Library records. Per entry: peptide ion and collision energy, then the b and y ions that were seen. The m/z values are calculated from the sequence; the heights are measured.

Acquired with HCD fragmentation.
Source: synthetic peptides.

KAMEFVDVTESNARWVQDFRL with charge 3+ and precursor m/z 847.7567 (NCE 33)
132.102 7 y1
200.139 9 b2
218.139 4 y3^2+
288.203 2 y2
331.180 8 b3
435.271 100 y3
460.222 3 b4
560.307 2 y8^2+
607.291 5 b5
678.357 6 y5
696.363 11 y11^2+
706.359 7 b6
760.884 4 y12^2+
811.408 10 y13^2+
821.386 4 b7
860.942 33 y14^2+
918.455 30 y15^2+
920.455 3 b8
932.457 5 b16^2+
963.505 5 y7
967.990 28 y16^2+
1041.524 32 y17^2+
1053.999 7 b18^2+
1106.045 24 y18^2+
1150.545 7 b10
1171.565 27 y19^2+
1207.084 28 y20^2+

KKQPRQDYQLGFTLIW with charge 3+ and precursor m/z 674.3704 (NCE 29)
129.102 36 b2^2+
205.097 88 y1
257.197 1 b2
318.181 27 y2
385.256 3 b3
586.812 4 b9^2+
643.354 10 b10^2+
671.865 13 b11^2+
745.399 18 b12^2+
795.923 47 b13^2+
852.465 100 b14^2+
881.495 2 b7
909.007 77 b15^2+

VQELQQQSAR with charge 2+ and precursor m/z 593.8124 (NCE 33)
175.119 6 y1
228.134 55 b2
246.156 5 y2
333.188 14 y3
357.177 30 b3
359.186 2 y6^2+
415.728 2 y7^2+
461.247 16 y4
470.261 5 b4
480.249 1 y8^2+
544.278 4 y9^2+
589.305 30 y5
598.320 2 b5
717.364 43 y6
726.378 1 b6
830.448 41 y7
854.437 1 b7
941.469 5 b8
959.490 100 y8
1087.549 4 y9

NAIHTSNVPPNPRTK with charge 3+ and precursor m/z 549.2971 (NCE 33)
147.113 4 y1
186.087 4 b2
299.171 4 b3
356.709 12 y6^2+
369.680 6 b7^2+
405.235 100 y7^2+
436.230 6 b4
501.314 9 y4
537.278 6 b5
615.357 7 y5
624.310 6 b6
674.360 7 y12^2+
712.410 76 y6
738.353 35 b7
809.463 62 y7
837.421 44 b8
908.531 3 y8

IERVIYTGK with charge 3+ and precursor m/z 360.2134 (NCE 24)
147.113 5 y1
153.095 1 y3^2+
200.121 1 b3^2+
204.134 11 y2
234.626 2 y4^2+
243.134 1 b2
249.655 3 b4^2+
291.168 1 y5^2+
305.182 12 y3
387.729 1 b6^2+
399.235 4 b3
418.753 14 y7^2+
438.253 1 b7^2+
466.764 1 b8^2+
468.245 19 y4
483.274 100 y8^2+
498.303 15 b4
581.329 2 y5
611.388 9 b5
680.398 1 y6
774.451 1 b6

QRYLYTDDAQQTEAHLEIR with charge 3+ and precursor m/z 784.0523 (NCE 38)
175.119 94 y1
288.203 96 y2
334.198 24 y5^2+
530.330 34 y4
561.314 43 b4
667.389 54 y5
724.378 47 b5
738.426 61 y6
867.468 18 y7
940.452 40 b7
968.516 74 y8
1055.479 100 b8
1096.575 39 y9
1224.633 20 y10

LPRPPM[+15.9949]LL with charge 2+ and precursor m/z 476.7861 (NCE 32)
132.102 21 y1
211.144 5 b2
232.653 10 b4^2+
245.186 32 y2
281.179 10 b5^2+
354.697 100 b6^2+
367.245 15 b3
392.221 1 y3
411.239 8 b7^2+
420.244 27 y7^2+
464.298 7 b4
489.274 3 y4
561.351 1 b5
586.327 26 y5
708.386 94 b6
742.428 17 y6
821.470 23 b7
839.481 58 y7

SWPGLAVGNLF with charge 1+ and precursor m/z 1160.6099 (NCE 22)
166.086 1 y1
274.119 1 b2
279.170 1 y2
371.171 1 b3
428.193 1 b4
450.235 1 y4
541.277 2 b5
549.303 7 y5
612.314 9 b6
620.340 8 y6
711.382 16 b7
733.424 1 y7
768.404 4 b8
790.446 1 y8
882.447 7 b9
887.499 100 y9
995.531 24 b10
1073.578 1 y10

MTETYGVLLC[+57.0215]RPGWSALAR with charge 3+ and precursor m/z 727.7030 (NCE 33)
175.119 40 y1
233.095 29 b2
246.156 17 y2
507.286 5 y9^2+
587.301 19 y10^2+
643.843 24 y11^2+
700.385 48 y12^2+
749.919 19 y13^2+
778.430 96 y14^2+
857.463 12 y8
859.962 87 y15^2+
975.007 100 y17^2+

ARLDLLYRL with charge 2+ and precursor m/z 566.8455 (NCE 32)
132.102 11 y1
228.146 21 b2
341.230 5 b3
451.266 16 y3
456.257 99 b4
501.298 38 b8^2+
531.327 10 y8^2+
564.350 41 y4
569.341 32 b5
677.434 100 y5
682.425 69 b6
792.461 55 y6
845.488 32 b7
905.545 68 y7

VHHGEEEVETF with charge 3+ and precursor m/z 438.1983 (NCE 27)
166.086 100 y1
237.135 5 b2
267.134 17 y2
345.154 5 b6^2+
374.194 5 b3
396.177 2 y3
409.675 35 b7^2+
459.209 27 b8^2+
523.731 14 b9^2+
560.258 9 b5
689.300 6 b6
818.343 48 b7
917.411 21 b8
1046.454 13 b9